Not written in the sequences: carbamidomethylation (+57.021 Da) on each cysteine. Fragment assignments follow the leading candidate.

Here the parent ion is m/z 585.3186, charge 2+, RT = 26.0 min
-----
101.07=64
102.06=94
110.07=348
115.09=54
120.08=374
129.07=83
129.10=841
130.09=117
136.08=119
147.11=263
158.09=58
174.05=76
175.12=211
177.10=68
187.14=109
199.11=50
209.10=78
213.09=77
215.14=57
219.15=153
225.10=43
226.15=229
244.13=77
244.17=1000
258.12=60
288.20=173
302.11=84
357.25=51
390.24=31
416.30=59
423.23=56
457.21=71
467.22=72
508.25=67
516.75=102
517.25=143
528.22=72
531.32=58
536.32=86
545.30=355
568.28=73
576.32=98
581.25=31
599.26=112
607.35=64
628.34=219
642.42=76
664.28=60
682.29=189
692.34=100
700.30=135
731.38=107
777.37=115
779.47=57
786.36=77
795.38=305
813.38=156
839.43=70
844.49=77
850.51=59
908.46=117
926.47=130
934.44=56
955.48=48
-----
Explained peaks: 102.06 is a1+ | 110.07 is imm H | 129.10 is y1-H2O+ | 130.09 is y1-NH3+ | 147.11 is y1+ | 187.14 is internal-TI-CO | 209.10 is internal-AH | 215.14 is internal-TI | 226.15 is y2-H2O+ | 244.17 is y2+ | 302.11 is b2-H2O+ | 357.25 is y3+ | 390.24 is y7++ | 423.23 is internal-HATI | 528.22 is b4+ | 576.32 is parent-H2O++ | 581.25 is b5-H2O+ | 599.26 is b5+ | 642.42 is y6+ | 682.29 is b6-H2O+ | 700.30 is b6+ | 779.47 is y7+ | 795.38 is b7-H2O+ | 813.38 is b7+ | 850.51 is y8+ | 908.46 is b8-H2O+ | 926.47 is b8+
First choice: EW[Trp->Kynurenin]AHATIIPK (90%)
Molecular formula: C54H84N14O15
Calculated mass: 1168.6241 Da
Precursor mass error: -1.2 ppm
Explained intensity: 56%
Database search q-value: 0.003
Species: Homo sapiens

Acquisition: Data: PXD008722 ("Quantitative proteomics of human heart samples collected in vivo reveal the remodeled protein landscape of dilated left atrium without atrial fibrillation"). The sample was prepared from Homo sapiens. The sample: material: right atrium biopsy; clinical group: mitral valve regurgitation; fraction: 7. Proteins were cut into peptides with trypsin. The fragmentation method was HCD, and the measurements were made on Q Exactive.